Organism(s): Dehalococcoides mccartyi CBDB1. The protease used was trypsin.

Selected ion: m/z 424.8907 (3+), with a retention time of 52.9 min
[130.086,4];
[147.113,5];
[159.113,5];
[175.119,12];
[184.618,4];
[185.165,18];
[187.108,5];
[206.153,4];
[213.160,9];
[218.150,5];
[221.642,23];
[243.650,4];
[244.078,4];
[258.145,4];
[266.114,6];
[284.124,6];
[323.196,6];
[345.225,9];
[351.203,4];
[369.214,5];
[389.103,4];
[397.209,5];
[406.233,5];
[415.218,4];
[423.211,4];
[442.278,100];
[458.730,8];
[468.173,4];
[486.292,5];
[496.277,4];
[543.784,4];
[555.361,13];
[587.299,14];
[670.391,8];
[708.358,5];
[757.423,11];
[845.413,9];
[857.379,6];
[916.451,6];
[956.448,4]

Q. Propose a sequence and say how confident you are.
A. VSGIAHDFEVAK
Conf.: 99%

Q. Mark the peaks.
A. 130.086 y1-NH3, 147.113 y1, 159.113 y3++, 187.108 b2, 218.150 y2, 258.145 internal-SGI, 423.211 y7++, 458.730 y8++, 543.784 y10++, 587.299 y11++, 708.358 y6, 845.413 y7, 916.451 y8, 956.448 b9

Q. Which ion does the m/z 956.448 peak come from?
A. m/z: 956.448 | Ion: b9 | Description: the first 9 residues (VSGIAHDFE), charge 1+

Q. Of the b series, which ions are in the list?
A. b2 and b9.

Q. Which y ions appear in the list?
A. y1, y2, y3, y6, y7, y8, y10 and y11.